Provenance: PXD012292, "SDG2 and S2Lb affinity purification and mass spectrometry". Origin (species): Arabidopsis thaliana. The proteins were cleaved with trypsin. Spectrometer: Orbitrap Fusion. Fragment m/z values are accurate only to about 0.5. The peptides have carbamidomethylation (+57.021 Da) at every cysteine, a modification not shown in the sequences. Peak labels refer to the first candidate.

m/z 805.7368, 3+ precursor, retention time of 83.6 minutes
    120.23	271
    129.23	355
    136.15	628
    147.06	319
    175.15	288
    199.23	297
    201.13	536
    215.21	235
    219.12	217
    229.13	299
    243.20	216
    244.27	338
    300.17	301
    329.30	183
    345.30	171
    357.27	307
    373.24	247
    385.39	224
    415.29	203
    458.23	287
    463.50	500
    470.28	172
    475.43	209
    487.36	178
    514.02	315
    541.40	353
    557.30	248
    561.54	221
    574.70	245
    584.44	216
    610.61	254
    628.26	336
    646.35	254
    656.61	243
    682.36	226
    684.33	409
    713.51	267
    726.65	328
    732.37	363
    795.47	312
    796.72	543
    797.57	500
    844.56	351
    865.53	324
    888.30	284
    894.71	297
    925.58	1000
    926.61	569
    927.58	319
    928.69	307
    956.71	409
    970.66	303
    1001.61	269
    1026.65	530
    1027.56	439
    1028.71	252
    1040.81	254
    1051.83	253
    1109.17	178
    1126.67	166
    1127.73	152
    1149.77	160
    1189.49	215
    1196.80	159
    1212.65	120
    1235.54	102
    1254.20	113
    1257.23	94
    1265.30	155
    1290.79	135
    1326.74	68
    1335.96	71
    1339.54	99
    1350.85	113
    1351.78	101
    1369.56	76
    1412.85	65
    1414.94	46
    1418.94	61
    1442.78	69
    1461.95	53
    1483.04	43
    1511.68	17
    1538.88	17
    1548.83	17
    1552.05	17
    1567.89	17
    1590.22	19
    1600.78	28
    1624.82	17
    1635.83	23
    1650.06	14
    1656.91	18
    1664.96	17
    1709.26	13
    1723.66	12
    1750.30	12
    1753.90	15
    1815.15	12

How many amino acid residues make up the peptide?
A total of 23 residues.

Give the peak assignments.
- y1, 147.06
- y2, 244.27
- y3, 345.30
- y5, 541.40
- y6, 656.61
- y9, 925.58
- y9^2+, 463.50
- y10, 1026.65
- y10^2+, 514.02
- y12, 1196.80
- y14, 1414.94
- b2, 201.13
- b3, 329.30
- b4, 458.23
- b5, 557.30
- b8, 888.30
- b9, 1001.61
- b11^2+, 610.61
- b12, 1290.79
- y1-H2O, 129.23
- imm. F, 120.23
- y9 isotope, 926.61
- y10 isotope, 1027.56

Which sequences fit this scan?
{"AEQEVSEDIFAAVTPTADPVTPK": "confident, 99%"}

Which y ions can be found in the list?
y1, y2, y3, y5, y6, y9, y10, y12 and y14.